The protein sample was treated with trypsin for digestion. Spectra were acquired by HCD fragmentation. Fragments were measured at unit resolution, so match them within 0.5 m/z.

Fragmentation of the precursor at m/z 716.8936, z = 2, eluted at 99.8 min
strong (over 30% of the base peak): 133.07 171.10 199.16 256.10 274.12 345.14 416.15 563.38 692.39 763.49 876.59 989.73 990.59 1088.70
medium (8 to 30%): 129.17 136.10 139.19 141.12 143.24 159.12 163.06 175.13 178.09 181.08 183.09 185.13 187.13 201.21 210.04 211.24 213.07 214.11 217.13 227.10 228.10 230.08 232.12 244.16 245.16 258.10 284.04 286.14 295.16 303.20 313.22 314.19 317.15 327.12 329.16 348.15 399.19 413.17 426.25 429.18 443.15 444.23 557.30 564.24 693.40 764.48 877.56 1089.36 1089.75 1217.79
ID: DTGAVLLAEFLAGR
Confidence: 99%
PTMs: none
Matched intensity: 55%
Bonds covered: 11 of 13
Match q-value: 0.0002
Assignments: y1 +R = 175.13; y2 +G = 232.12; y3 +A = 303.20; y5 +FL = 563.38; y6 +E = 692.39; y7 +A = 763.49; y8 +L = 876.59; y9 +L = 989.73; y10 +V = 1088.70; b2 +DT = 217.13; b3 +G = 274.12; b4 +A = 345.14; b5 +V = 444.23; b6 +L = 557.30; b2-H2O = 199.16; b3-H2O = 256.10; b4-H2O = 327.12; b5-H2O = 426.25; a4 = 317.15; y5 isotope = 564.24; y6 isotope = 693.40; y7 isotope = 764.48; y8 isotope = 877.56; y9 isotope = 990.59